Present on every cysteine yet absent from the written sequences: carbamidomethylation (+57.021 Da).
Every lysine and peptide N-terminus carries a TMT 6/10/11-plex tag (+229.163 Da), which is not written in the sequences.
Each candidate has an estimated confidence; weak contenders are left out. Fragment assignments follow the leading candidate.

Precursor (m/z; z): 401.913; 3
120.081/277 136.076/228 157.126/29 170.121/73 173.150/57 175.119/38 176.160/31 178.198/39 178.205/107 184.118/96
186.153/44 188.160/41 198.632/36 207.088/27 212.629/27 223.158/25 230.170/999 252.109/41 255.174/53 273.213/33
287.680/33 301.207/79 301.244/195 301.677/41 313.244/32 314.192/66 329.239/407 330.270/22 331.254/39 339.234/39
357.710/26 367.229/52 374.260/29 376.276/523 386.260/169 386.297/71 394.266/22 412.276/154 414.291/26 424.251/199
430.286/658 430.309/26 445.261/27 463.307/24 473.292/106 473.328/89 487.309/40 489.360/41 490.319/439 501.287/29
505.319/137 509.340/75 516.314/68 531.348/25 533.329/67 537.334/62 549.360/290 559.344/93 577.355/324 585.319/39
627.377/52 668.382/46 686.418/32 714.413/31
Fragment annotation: [(230.17, "cleaved tag"), (376.28, "y1"), (490.32, "b2"), (577.36, "y4"), (120.08, "Imm-F"), (473.29, "y3-NH3"), (559.34, "y4-H2O"), (314.19, "b3++"), (627.38, "b3"), (686.42, "a4"), (714.41, "b4"), (357.71, "b4++")]
Match: LFHSGGK (medium, 75%) / another sequence or form (very low, 25%)
Neutral mass: 1202.717 Da

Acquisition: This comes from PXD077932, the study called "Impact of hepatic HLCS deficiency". The analysed material came from Mus musculus. The sample: run type: fraction series; material: liver; genotype: Hlcs floxed; time: 24 h fasted; tmt mix: eGFP-injected control and iCre-injected Hlcs liver knockout; fraction: 4. Peptides were produced with trypsin as the protease. Mass spectrometer: Orbitrap Fusion Lumos. Fragmentation method: HCD.